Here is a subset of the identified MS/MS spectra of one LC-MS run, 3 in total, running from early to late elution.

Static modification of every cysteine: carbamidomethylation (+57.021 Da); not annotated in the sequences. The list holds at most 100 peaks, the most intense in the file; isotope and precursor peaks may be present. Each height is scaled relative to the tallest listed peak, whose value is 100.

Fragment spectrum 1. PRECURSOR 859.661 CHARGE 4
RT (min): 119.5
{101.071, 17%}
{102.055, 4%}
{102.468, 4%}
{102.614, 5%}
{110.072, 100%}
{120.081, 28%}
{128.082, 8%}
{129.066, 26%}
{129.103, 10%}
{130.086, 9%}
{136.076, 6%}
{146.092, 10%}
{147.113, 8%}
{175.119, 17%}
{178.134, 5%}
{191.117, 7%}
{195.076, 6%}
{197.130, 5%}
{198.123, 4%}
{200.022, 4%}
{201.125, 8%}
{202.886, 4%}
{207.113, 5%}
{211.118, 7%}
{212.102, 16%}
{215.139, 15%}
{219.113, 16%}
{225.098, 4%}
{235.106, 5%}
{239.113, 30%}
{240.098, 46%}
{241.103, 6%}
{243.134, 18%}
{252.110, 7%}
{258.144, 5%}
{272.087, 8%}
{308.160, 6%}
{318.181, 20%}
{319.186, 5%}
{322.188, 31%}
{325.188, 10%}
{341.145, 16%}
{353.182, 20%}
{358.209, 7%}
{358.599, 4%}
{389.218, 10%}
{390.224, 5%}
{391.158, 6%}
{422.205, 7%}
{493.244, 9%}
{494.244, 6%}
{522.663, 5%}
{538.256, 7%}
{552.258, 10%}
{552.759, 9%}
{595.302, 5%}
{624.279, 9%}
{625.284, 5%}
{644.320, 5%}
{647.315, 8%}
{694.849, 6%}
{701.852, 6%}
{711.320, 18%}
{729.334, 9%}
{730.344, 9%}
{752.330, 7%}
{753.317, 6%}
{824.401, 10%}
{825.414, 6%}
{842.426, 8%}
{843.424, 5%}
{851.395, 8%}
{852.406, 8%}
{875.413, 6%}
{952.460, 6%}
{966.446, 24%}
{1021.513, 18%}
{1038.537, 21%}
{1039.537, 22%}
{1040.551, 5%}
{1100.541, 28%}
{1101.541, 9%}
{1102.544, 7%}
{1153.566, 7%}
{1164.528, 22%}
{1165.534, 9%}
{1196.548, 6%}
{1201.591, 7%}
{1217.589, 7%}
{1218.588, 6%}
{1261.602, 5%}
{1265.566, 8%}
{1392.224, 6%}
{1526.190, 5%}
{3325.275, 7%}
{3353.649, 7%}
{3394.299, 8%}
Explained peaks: 147.113 y1 +K, 422.205 y3 +M[Oxidation]Q, 493.244 y4 +A, 624.279 y5 +M, 711.320 y6 +S, 824.401 y7 +L, 1164.528 y10 +PQD, 1265.566 y11 +T, 129.103 y1-H2O, 130.086 y1-NH3, 258.144 y2-NH3, 358.209 y3-CH4SO, 647.315 y6-CH4SO, 1100.541 y10-CH4SO, 1201.591 y11-CH4SO, 239.113 b2-H2O, 240.098 b2-NH3, 353.182 b3-NH3, 852.406 b7-H2O, 966.446 b8-H2O, 552.258 b9-H2O++, 1217.589 b10-NH3, 644.320 b11-H2O++, 694.849 b12-H2O++, 851.395 b15-H2O++, 952.460 b17-NH3++, 101.071 a1, 322.188 internal-HLA, 341.145 internal-PQD, 102.055 immonium E, 110.072 immonium H, 241.103 b2-NH3 M+1, 494.244 y4 M+1, 552.759 b9-H2O++ M+1, 625.284 y5 M+1, 1101.541 y10-CH4SO M+1, 1102.544 y10-CH4SO M+2, 1165.534 y10 M+1, 1218.588 b10-NH3 M+1
Proposed peptides: {"QQIEELENHLATQANNSHITPQDLSMAM[Oxidation]QK": "probable"}
Modified residues: oxidation on M28
Formula: C142H231N43O52S2
Calculated monoisotopic mass: 3434.6195 Da
Explained intensity: 52%
Observed mass: 3434.615 Da

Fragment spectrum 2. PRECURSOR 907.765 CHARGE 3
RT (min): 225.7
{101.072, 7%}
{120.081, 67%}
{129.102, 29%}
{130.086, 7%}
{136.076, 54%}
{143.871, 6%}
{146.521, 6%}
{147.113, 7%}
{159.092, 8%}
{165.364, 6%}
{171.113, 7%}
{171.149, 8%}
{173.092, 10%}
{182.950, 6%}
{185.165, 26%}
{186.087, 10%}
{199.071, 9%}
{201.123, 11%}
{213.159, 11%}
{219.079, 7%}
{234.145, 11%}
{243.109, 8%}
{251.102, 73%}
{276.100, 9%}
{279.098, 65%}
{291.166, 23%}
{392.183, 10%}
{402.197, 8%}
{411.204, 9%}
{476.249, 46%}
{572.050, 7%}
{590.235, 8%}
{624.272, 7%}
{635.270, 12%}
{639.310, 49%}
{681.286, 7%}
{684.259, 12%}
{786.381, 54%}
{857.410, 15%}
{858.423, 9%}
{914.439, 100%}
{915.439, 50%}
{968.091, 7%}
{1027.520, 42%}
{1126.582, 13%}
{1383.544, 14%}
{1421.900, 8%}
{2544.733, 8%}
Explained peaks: 147.113 y1 +K, 234.145 y2 +S, 291.166 y3 +G, 476.249 y5 +GQ, 639.310 y6 +Y, 786.381 y7 +F, 857.410 y8 +A, 914.439 y9 +G, 1027.520 y10 +L, 1126.582 y11 +V, 279.098 b2 +DY, 392.183 b3 +L, 635.270 b5 +NE, 1383.544 b13, 129.102 y1-H2O, 130.086 y1-NH3, 402.197 y4-NH3, 251.102 a2, 171.113 internal-LG, 173.092 internal-TA, 185.165 internal-LV-CO, 186.087 internal-GQ, 213.159 internal-LV, 219.079 internal-AM[Oxidation], 243.109 internal-GQG, 276.100 internal-GAM[Oxidation], 101.072 immonium Q, 120.081 immonium F, 136.076 immonium Y, 915.439 y9 M+1
Proposed peptides: {"DYLNEGAM[Oxidation]ADTADLVVLGAFYGQGSK": "secure"}
Modified residues: oxidation on M8
Formula: C119H181N29O42S
Calculated monoisotopic mass: 2720.2640 Da
Explained intensity: 86%
Observed mass: 2720.273 Da

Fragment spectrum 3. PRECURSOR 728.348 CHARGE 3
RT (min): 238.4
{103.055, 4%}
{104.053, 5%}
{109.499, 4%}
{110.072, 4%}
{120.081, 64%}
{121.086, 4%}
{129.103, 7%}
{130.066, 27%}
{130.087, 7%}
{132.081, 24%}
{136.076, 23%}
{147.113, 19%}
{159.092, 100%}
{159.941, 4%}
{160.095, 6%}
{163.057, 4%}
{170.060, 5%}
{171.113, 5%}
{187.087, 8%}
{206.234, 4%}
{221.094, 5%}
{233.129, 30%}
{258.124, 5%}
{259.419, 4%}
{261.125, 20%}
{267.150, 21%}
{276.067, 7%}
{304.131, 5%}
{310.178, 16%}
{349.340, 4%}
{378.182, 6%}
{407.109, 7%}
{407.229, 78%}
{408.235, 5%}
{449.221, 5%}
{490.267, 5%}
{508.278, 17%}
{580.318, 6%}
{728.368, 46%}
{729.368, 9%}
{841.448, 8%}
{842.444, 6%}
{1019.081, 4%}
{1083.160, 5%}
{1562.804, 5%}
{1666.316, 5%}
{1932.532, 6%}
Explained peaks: 147.113 y1 +K, 310.178 y2 +Y, 407.229 y3 +P, 508.278 y4 +T, 841.448 y7 +LGY, 580.318 b5, 129.103 y1-H2O, 130.087 y1-NH3, 490.267 y4-H2O, 378.182 b3-H2O, 449.221 b4-H2O, 267.150 a2, 171.113 internal-VA, 221.094 internal-GY, 233.129 internal-PY-CO, 258.124 internal-AW, 261.125 internal-PY, 276.067 internal-CD, 407.109 internal-CDM, 104.053 immonium M, 120.081 immonium F, 136.076 immonium Y, 159.092 immonium W, 121.086 immonium F M+1, 160.095 immonium W M+1, 408.235 y3 M+1, 842.444 y7 M+1
Proposed peptides: {"FFTAICDMVAWLGYTPYK": "probable"}
Modified residues: only the fixed ones
Formula: C105H147N21O26S2
Calculated monoisotopic mass: 2182.0268 Da
Explained intensity: 73%
Observed mass: 2182.022 Da

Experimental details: Organism: Homo sapiens. Proteome profiling of primary human endothelial cells and fibroblasts stimulated with interleukin 1-beta, fractionated into secreted, cytoplasmic and nuclear proteins, to define cell type-specific inflammatory signatures. This dataset holds only the nuclear protein fraction of untreated (control) human umbilical vein endothelial cells. Sample conditions: strain: primary human umbilical vein endothelial cells (HUVEC); material: cells; extract: nuclear protein fraction; treatment: untreated control; method: Q Exactive, data-dependent label-free. The peptides result from digestion with trypsin. Dissociation method: HCD.